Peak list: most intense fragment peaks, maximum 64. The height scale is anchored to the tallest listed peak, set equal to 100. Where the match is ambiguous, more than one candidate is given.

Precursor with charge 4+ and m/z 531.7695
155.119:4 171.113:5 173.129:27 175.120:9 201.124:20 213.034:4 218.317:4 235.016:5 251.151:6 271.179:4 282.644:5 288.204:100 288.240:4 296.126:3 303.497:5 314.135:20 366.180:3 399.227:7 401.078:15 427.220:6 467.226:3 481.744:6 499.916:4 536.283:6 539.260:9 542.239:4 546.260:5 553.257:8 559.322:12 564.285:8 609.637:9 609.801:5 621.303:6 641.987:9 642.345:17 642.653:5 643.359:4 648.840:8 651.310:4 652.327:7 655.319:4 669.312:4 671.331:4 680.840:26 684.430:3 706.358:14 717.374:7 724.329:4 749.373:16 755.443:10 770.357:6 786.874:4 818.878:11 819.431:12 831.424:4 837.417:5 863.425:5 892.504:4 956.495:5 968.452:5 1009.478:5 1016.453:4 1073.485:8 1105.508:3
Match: LSPTDLHGPSYHLM[Oxidation]GVDLR
Confidence in the match: 99%
Could also be: none close
Modified residues: oxidation on M14; Molecular formula: C93H146N26O29S; Monoisotopic mass: 2123.0470 Da; Precursor error: +0.9 ppm; Explained intensity: 65%; Neutral mass: 2123.049 Da; Order not shown by the fragments: L1-S2, D5-L6, P9-Y11, G15-D17
Marked peaks: 173.129 a2; 175.120 y1; 201.124 b2; 251.151 int. LH; 271.179 y2-NH3; 288.204 y2; 296.126 int. PTD-H2O; 314.135 int. PTD; 366.180 int. DLH; 399.227 b4; 427.220 int. PTDL; 467.226 int. TDLH; 481.744 y17++++; 499.916 y13+++; 559.322 y5; 609.637 y16+++; 621.303 int. PTDLHG; 641.987 y17+++; 648.840 y12-CH4SO++; 652.327 y11++; 680.840 y12++; 706.358 y6; 717.374 y13-CH4SO++; 749.373 y13++; 755.443 y7-CH4SO; 819.431 y7; 831.424 y15-CH4SO++; 863.425 y15++; 892.504 y8-CH4SO; 956.495 y8

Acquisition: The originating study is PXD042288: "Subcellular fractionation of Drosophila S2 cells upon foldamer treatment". The biological material was derived from Drosophila melanogaster. Cells were separated with a subcellular protein fractionation kit with an adapted MNase step, then digested by iST with SP3. Peptides were run on nanoLC C18 with a 50-min gradient and DDA on a Q Exactive HF or Orbitrap Exploris 480. Conditions of this sample: material: cultured cells; medium: Schneider's Drosophila medium; time: 48 h. The enzyme used for digestion was trypsin. The measurements used Q Exactive HF as the mass spectrometer and HCD for fragmentation.